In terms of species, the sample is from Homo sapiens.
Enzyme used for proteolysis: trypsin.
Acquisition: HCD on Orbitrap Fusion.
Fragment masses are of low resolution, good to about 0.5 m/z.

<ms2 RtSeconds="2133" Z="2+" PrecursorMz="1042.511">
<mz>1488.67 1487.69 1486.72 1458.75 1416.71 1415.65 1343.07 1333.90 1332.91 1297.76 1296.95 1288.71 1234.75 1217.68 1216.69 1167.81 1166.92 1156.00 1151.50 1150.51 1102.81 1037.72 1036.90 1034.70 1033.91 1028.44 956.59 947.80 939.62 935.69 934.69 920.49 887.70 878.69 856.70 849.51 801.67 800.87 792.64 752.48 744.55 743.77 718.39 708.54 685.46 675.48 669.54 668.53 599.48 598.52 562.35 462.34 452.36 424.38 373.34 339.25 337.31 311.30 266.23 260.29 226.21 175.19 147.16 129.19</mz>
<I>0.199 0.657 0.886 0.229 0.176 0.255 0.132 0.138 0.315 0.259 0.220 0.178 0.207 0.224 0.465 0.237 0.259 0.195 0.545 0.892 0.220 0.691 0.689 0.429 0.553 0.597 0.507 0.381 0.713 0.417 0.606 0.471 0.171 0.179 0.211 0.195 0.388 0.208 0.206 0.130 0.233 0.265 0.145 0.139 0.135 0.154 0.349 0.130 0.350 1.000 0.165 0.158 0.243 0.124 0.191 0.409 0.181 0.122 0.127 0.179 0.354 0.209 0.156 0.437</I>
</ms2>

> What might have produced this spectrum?
RESESESDETPPAAPQLIK
Confidence: 99%

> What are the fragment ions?
598.52 [y5], 1150.51 [b10], 1486.72 [b14], 1487.69 [b14 iso1], 934.69 [y9], 1033.91 [parent-H2O++], 1151.50 [b10 iso1], 920.49 [b8], 129.19 [a1], 935.69 [y9 iso1], 599.48 [y5 iso1], 669.54 [y6], 1415.65 [b13], 1458.75 [a14], 856.70 [y16++ or b16++], 373.34 [y3 or b3], 260.29 [y2], 1416.71 [b13 iso1], 147.16 [y1], 718.39 [b6], 708.54 [b13++]

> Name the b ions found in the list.
b6, b8, b10, b13 and b14.

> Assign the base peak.
m/z 598.52 = y5; the last 5 residues (PQLIK), charge 1+.